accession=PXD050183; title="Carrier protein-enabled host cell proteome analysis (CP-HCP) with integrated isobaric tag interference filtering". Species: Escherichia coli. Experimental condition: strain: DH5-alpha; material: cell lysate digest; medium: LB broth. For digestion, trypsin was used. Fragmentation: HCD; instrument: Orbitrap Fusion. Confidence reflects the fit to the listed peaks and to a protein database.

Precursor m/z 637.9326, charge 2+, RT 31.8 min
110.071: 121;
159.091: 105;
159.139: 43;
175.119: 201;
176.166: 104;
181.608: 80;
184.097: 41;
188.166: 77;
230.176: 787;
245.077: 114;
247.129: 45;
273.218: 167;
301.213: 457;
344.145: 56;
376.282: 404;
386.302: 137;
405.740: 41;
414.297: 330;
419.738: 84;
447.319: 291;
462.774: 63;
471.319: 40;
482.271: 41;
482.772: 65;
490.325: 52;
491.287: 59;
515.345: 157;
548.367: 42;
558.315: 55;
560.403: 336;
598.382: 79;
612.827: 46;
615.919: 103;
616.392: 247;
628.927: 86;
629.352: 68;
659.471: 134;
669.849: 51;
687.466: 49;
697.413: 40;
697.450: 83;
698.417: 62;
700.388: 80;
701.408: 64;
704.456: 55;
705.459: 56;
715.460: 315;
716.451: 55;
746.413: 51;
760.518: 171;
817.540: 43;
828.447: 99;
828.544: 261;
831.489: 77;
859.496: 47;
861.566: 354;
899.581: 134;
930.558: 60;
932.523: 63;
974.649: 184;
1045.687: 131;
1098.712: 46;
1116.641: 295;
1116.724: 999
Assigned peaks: [(273.218, "a1"), (301.213, "b1"), (376.282, "y1"), (386.302, "a2"), (414.297, "b2"), (447.319, "y2"), (515.345, "b3"), (560.403, "y3"), (598.382, "b4-H2O"), (616.392, "b4"), (628.927, "prec-H2O 2+"), (659.471, "y4"), (687.466, "a5"), (697.450, "b5-H2O"), (715.460, "b5"), (760.518, "y5"), (828.544, "b6"), (861.566, "y6"), (899.581, "b7"), (974.649, "y7")]
Peptide candidates:
  [TMT6plex]-AITTVLAK[TMT6plex]: very high, 99%
Molecular formula: C53[13C]8H109N11[15N]2O15; Theoretical neutral mass: 1273.8375 Da; Precursor mass error: +10.3 ppm; Bond coverage: 7 of 7; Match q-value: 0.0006; Precursor neutral mass: 1273.851 Da; Peptide ends: one end was not made by the enzyme